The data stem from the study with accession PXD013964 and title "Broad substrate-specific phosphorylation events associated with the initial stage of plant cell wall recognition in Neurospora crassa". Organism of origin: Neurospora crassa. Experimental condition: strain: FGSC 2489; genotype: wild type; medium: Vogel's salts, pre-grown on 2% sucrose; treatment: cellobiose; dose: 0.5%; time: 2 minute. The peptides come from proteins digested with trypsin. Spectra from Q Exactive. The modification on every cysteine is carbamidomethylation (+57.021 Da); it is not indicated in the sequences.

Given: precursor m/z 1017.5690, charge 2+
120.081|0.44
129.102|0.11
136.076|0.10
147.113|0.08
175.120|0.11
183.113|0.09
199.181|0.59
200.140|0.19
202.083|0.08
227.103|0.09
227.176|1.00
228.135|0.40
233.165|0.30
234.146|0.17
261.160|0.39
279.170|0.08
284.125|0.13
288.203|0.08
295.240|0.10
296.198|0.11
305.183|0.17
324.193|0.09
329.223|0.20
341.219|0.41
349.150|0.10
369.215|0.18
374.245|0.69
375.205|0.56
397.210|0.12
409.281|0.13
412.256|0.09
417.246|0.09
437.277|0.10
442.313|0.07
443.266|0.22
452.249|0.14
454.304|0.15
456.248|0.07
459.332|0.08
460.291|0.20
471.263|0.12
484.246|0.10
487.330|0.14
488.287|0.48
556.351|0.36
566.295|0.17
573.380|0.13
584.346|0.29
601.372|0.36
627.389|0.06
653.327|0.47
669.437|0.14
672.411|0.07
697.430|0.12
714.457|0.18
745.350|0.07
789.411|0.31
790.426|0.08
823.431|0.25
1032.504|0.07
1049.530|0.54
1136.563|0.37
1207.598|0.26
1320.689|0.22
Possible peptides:
1) IIFLNILASPEGISNFASK (prob. 0.99)
Formula: C95H152N22O27
Monoisotopic mass: 2033.1197 Da
Error: +1.8 ppm
Explained intensity: 77%
Protein match: uracil phosphoribosyltransferase (NCU01446, V5ILW3)
Position in protein: 191-209
Observed mass: 2033.123 Da
Order not shown by the fragments: P10-E11, G12-I13
Peak labels: 120.081 [imm F], 129.102 [y1-H2O], 147.113 [y1], 199.181 [a2], 200.140 [internal LN-CO], 202.083 [internal SN], 227.103 [internal PE], 227.176 [b2], 228.135 [internal LN], 233.165 [internal IF-CO], 234.146 [y2], 261.160 [internal IF], 284.125 [internal PEG], 305.183 [y3], 341.219 [internal LNI], 349.150 [internal SNF], 369.215 [internal LASP], 374.245 [b3], 375.205 [internal FLN], 397.210 [internal PEGI], 412.256 [internal NILA], 452.249 [y4], 454.304 [internal LNIL], 459.332 [a4], 487.330 [b4], 488.287 [internal IFLN], 566.295 [y5], 573.380 [a5], 584.346 [b5-NH3], 601.372 [b5], 653.327 [y6], 697.430 [b6-NH3], 714.457 [b6], 823.431 [y8], 1032.504 [y10-NH3], 1049.530 [y10], 1136.563 [y11], 1207.598 [y12], 1320.689 [y13]